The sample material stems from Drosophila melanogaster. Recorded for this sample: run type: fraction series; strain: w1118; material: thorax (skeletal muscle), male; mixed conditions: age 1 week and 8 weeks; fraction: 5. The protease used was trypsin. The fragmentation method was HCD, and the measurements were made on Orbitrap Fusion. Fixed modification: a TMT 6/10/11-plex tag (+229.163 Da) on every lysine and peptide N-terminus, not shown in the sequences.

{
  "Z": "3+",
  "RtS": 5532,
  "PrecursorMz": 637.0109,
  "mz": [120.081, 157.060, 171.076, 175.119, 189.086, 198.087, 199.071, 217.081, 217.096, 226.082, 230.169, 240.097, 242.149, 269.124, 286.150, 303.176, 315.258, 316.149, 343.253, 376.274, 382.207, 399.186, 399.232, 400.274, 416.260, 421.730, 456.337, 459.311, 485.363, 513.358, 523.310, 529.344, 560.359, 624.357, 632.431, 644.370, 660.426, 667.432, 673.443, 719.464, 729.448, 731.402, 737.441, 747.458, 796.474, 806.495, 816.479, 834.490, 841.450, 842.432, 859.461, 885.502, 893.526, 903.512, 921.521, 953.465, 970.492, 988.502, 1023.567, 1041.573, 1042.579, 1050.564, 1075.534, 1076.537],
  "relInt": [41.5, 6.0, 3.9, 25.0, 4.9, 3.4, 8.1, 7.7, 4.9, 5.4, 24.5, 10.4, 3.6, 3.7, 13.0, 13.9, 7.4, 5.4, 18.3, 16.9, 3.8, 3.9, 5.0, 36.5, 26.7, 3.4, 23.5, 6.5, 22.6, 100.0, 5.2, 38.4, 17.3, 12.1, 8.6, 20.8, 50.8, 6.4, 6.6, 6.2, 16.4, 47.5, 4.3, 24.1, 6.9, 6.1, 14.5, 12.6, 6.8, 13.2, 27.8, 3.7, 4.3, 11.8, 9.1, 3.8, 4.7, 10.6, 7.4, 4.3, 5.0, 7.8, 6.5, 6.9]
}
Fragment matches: 175.119: y1 +R, 303.176: y2 +Q, 416.260: y3 +L, 529.344: y4 +I, 644.370: y5 +D, 731.402: y6 +S, 859.461: y7 +Q, 988.502: y8 +E, 1075.534: y9 +S, 343.253: b1 +L, 400.274: b2 +G, 513.358: b3 +I, 660.426: b4 +F, 747.458: b5 +S, 834.490: b6 +S, 921.521: b7 +S, 1050.564: b8 +E, 286.150: y2-17, 399.232: y3-17, 841.450: y7-18, 842.432: y7-17, 970.492: y8-18, 729.448: b5-18, 816.479: b6-18, 903.512: b7-18, 315.258: a1, 485.363: a3, 632.431: a4, 719.464: a5, 806.495: a6, 893.526: a7, 189.086: int. SE-28, 199.071: int. SE-18, 217.081: int. SE, 242.149: int. LQ, 316.149: int. SDI, 120.081: F immonium, 230.169: intact tag, 1076.537: y9 M+1
Potential peptides:
1. LGIFSSSEQSDILQR 99%
Chemical formula: C80[13C]4H138N21[15N]O28
Mass error: -2.4 ppm
Cleavages seen: 14 of 14
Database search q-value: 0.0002
Protein match: Inositol polyphosphate 1-phosphatase (Ipp, O76455)
Protein positions: 252-266
Organism: Drosophila melanogaster
Stretches of unproven order: none